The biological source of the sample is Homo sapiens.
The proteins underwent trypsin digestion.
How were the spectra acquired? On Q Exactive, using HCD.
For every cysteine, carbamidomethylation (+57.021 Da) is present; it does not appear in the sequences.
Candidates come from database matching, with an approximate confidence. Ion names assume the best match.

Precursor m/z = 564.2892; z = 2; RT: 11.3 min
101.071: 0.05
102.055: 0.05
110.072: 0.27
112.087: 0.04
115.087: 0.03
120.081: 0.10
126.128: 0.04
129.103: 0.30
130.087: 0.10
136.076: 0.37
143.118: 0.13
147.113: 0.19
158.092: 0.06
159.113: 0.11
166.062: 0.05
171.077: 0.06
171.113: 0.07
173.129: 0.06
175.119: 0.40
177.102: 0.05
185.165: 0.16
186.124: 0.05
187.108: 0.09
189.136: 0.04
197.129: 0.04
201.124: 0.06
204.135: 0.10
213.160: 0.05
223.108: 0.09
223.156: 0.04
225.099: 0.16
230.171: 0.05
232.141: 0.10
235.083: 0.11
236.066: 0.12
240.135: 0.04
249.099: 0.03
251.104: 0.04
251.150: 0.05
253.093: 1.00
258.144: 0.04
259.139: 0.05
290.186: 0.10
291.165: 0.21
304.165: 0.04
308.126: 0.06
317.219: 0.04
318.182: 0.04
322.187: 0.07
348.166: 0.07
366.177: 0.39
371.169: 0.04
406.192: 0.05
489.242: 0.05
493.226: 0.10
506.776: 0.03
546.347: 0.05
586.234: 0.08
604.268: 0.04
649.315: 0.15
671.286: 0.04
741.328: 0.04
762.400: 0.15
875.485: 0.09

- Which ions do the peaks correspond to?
  147.113 (y1), 204.135 (y2), 291.165 (y3), 406.192 (y4), 493.226 (y5), 649.315 (y7), 762.400 (y8), 875.485 (y9), 506.776 (y10(2+)), 253.093 (b2), 366.177 (b3), 318.182 (b6(2+)), 129.103 (y1-18), 130.087 (y1-17), 186.124 (y2-18), 187.108 (y2-17), 235.083 (b2-18), 348.166 (b3-18), 225.099 (a2), 143.118 (int. LG-28), 171.113 (int. LG), 223.156 (int. HL-28), 251.150 (int. HL), 110.072 (Imm-H)

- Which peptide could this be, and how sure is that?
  {"DHLLGVSDSGK": "99%"}

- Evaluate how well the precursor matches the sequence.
  The error is +1.8 ppm relative to the theoretical m/z of 564.2882.

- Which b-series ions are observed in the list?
  b2, b3 and b6.